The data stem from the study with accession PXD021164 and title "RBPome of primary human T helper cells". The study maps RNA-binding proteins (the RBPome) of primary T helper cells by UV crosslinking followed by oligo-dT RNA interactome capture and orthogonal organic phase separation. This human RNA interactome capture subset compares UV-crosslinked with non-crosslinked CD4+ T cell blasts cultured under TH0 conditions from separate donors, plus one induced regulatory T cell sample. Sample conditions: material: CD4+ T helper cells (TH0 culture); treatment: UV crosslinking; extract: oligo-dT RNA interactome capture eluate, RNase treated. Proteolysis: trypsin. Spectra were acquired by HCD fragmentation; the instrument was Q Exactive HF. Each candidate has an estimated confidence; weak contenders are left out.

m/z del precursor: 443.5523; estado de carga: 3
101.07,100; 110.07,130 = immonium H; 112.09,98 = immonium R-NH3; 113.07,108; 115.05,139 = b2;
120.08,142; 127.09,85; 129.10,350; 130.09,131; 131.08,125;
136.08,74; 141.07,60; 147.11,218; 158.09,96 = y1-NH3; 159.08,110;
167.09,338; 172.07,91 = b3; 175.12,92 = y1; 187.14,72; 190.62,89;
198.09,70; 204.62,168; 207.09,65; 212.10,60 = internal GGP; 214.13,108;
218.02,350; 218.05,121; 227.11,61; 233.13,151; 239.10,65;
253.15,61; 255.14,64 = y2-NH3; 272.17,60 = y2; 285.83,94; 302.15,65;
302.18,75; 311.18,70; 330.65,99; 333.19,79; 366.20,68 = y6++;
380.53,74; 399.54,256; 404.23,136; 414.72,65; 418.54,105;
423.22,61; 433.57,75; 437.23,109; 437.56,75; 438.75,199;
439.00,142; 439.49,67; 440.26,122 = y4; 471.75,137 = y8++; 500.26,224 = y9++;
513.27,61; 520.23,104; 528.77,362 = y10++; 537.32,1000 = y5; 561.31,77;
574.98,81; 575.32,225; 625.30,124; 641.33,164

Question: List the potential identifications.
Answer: GGGTGGPNH(+57.02)PPAPR, 90%